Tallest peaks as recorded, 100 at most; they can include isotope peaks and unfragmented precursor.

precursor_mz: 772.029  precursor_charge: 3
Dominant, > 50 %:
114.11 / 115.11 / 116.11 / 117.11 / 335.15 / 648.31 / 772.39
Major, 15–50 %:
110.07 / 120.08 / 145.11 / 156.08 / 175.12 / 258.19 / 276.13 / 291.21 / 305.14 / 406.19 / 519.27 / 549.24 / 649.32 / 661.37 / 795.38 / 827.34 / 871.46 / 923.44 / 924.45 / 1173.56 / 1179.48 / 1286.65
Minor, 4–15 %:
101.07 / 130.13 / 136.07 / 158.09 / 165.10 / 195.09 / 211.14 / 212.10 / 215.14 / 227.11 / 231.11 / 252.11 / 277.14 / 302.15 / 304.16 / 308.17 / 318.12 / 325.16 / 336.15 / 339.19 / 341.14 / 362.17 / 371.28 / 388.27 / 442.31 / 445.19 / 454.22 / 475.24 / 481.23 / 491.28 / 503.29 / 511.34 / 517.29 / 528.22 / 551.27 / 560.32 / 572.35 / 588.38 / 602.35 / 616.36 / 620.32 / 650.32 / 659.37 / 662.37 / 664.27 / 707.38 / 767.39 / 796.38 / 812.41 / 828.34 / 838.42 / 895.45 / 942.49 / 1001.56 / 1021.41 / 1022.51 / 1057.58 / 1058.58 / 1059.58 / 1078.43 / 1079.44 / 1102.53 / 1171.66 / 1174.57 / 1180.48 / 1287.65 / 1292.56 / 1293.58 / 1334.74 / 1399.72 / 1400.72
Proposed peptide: (itraq4)-C(cam)TLEFQVITGGHYDVDC(cam)R (confidence 0.99)
PTMs: an iTRAQ 4-plex tag on the N-terminus, carbamidomethylation on C1 and carbamidomethylation on C17
Molecular formula: C96[13C]3H152N27[15N]O32S2
Monoisotopic mass: 2313.0640 Da
Cleavages seen: 15 of 17
Species: Mus musculus
Order not shown by the fragments: G11-H12, V15-D16
Fragment annotation: 175.12 y(1); 335.15 y(2); 549.24 y(4); 664.27 y(5); 827.34 y(6); 1021.41 y(8); 1078.43 y(9); 1179.48 y(10); 1292.56 y(11); 305.14 b(1); 406.19 b(2); 519.27 b(3); 648.31 b(4); 795.38 b(5); 923.44 b(6); 1022.51 b(7); 158.09 y(1)-NH3; 318.12 y(2)-NH3; 277.14 a(1); 491.28 a(3); 620.32 a(4); 767.39 a(5); 895.45 a(6); 195.09 int GH; 215.14 int TL; 252.11 int GGH; 276.13 int FQ; 101.07 imm. Q; 110.07 imm. H; 120.08 imm. F; 136.07 imm. Y; 145.11 intact tag; 114.11 reporter ion; 115.11 reporter ion; 116.11 reporter ion; 117.11 reporter ion; 336.15 y(2) 13C; 649.32 b(4) 13C; 650.32 b(4) 13C2; 796.38 b(5) 13C; 828.34 y(6) 13C; 924.45 b(6) 13C; 1079.44 y(9) 13C; 1180.48 y(10) 13C

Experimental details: The sample was obtained from Mus musculus. Sample conditions: material: sperm; itraq mix: Cmtm4 knockout and wild type. Peptides were generated by digestion with trypsin. These spectra were measured on Q Exactive.